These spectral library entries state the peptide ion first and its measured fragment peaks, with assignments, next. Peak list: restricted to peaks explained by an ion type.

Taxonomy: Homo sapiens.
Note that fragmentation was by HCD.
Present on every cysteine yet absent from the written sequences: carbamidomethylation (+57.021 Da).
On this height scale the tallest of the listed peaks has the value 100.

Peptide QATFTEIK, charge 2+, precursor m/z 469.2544
120.08,54.9 "F immonium"
129.10,33.0 "y1-H2O"
130.09,28.8 "y1-NH3"
147.11,57.0 "y1"
172.11,17.5 "a2"
182.09,22.2 "b2-H2O"
183.08,14.4 "b2-NH3"
200.10,12.0 "b2"
221.13,32.5 "internal TF-CO"
242.19,8.2 "y2-H2O"
249.12,14.6 "internal TF"
260.20,82.5 "y2"
283.14,9.4 "b3-H2O"
284.13,13.2 "b3-NH3"
360.16,9.0 "internal FTE-H2O"
360.70,10.0 "y6-H2O^2"
371.23,22.0 "y3-H2O"
378.17,6.2 "internal FTE"
389.24,14.1 "y3"
430.21,3.7 "b4-H2O"
460.25,100.0 "precursor-H2O^2"
479.22,10.3 "internal TFTE"
490.29,99.9 "y4"
531.26,7.1 "b5-H2O"
532.25,6.8 "b5-NH3"
619.35,6.9 "y5-H2O"
637.36,57.1 "y5"
660.30,59.1 "b6-H2O"
720.40,3.5 "y6-H2O"
738.41,47.1 "y6"
809.45,13.0 "y7"
Match confidence: 0.99

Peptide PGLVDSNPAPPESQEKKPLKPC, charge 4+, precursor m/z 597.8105
141.10,11.8 "internal PA-CO"
155.08,8.7 "b2"
169.10,16.7 "internal PA"
179.05,11.8 "y1"
183.15,11.7 "internal PL-CO"
211.14,10.9 "internal PL"
212.10,4.4 "internal NP"
258.14,8.2 "internal EK"
268.16,7.3 "b3"
276.10,100.0 "y2"
339.24,19.3 "a4"
367.23,11.5 "b4"
404.19,7.0 "y3"
467.33,4.2 "internal KKPL"
482.26,15.2 "b5"
513.27,8.3 "y13^3"
551.28,10.4 "b6-H2O"
569.29,7.9 "b6"
579.28,4.6 "internal PAPPES"
614.33,9.2 "y5"
665.32,14.5 "b7-H2O"
666.31,33.9 "b7-NH3"
668.29,9.2 "internal PPESQE"
683.34,78.0 "b7"
720.88,11.7 "y12^2"
742.43,5.9 "y6"
769.41,55.2 "y13^2"
1214.66,4.6 "y10"
Match confidence: 0.99

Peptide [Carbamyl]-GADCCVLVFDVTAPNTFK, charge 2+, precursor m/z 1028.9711
147.11,12.9 "y1"
169.10,3.9 "internal AP"
172.07,4.4 "b2"
173.13,4.1 "internal VT-CO"
201.12,3.7 "internal VT"
212.10,6.9 "internal PN"
213.16,4.1 "internal VL"
276.06,5.9 "internal DC"
287.10,35.0 "b3"
294.18,5.5 "y2"
313.15,7.1 "internal PNT"
347.10,6.7 "internal ADC"
395.23,9.9 "y3"
420.14,3.9 "internal CCV"
447.13,27.4 "b4"
460.22,5.1 "internal PNTF"
509.27,4.9 "y4"
588.31,7.3 "y5-H2O"
589.30,4.2 "y5-NH3"
606.32,100.0 "y5"
607.16,9.8 "b5"
677.36,35.1 "y6"
706.23,27.0 "b6"
778.41,20.3 "y7"
819.31,20.0 "b7"
877.48,7.9 "y8"
918.38,6.8 "b8"
992.50,14.9 "y9"
1122.55,3.7 "y10-NH3"
1139.57,33.4 "y10"
1238.63,10.3 "y11"
1351.72,11.5 "y12"
Match confidence: 0.99

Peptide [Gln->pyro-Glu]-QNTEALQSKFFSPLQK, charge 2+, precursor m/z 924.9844
101.07,14.5 "Q immonium"
102.06,10.5 "E immonium"
120.08,37.8 "F immonium"
129.10,58.2 "y1-H2O"
130.09,29.6 "y1-NH3"
147.11,45.7 "y1"
183.15,14.8 "internal PL-CO"
211.14,13.9 "internal PL"
213.09,12.7 "internal TE-H2O"
226.08,8.2 "b2"
231.10,12.2 "internal TE"
242.15,11.7 "internal LQ"
257.16,29.2 "y2-H2O"
258.15,52.5 "y2-NH3"
275.17,39.5 "y2"
299.14,10.8 "a3"
302.14,21.2 "internal TEA"
309.12,21.8 "b3-H2O"
327.13,41.4 "b3"
339.20,25.6 "internal PLQ"
388.26,10.1 "y3"
428.18,8.8 "a4"
438.16,60.9 "b4-H2O"
456.17,63.4 "b4"
485.31,94.3 "y4"
509.20,59.6 "b5-H2O"
527.21,100.0 "b5"
572.34,40.8 "y5"
596.33,6.8 "y10-H2O^2"
640.29,27.6 "b6"
661.88,13.5 "y11^2"
697.40,22.1 "y12^2"
719.41,19.7 "y6"
855.39,13.1 "b8"
866.48,39.0 "y7"
915.97,13.1 "precursor-H2O^2"
916.47,20.9 "precursor-NH3^2"
994.58,17.0 "y8"
1081.61,52.0 "y9"
1112.54,8.2 "b10-H2O"
1130.55,11.7 "b10"
1192.65,16.6 "y10-NH3"
1209.68,27.3 "y10"
1277.61,10.8 "b11"
1322.76,15.7 "y11"
1346.64,9.7 "b12-H2O"
1364.64,8.0 "b12"
1393.78,6.9 "y12"
Match confidence: 0.99

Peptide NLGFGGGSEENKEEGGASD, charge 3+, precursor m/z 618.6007
116.04,6.6 "y1-H2O"
120.08,21.8 "F immonium"
134.05,52.0 "y1"
159.08,6.9 "internal AS"
177.10,11.7 "internal GF-CO"
200.14,95.5 "a2"
203.07,18.9 "y2-H2O"
205.10,6.9 "internal GF"
211.11,10.3 "b2-NH3"
221.08,100.0 "y2"
228.14,72.3 "b2"
244.09,7.9 "internal EN"
262.12,3.5 "internal GFG"
268.13,5.0 "b3-NH3"
273.12,4.4 "internal GGAS"
274.10,6.5 "y3-H2O"
285.16,30.8 "b3"
292.12,3.6 "y3"
331.12,5.1 "y4-H2O"
388.15,8.9 "y5-H2O"
404.23,6.2 "a4"
406.16,5.3 "y5"
432.23,4.8 "b4"
445.18,3.1 "y9-NH3^2"
517.19,4.0 "y6-H2O"
529.24,3.8 "b6-NH3"
574.23,3.7 "y11-NH3^2"
702.78,4.4 "y15-H2O^2"
703.28,5.2 "y15-NH3^2"
792.33,6.5 "y8"
804.82,4.6 "y17-H2O^2"
888.37,8.3 "y9-H2O"
906.39,8.6 "y9"
1017.42,9.5 "y10-H2O"
1035.44,6.6 "y10"
Match confidence: 0.99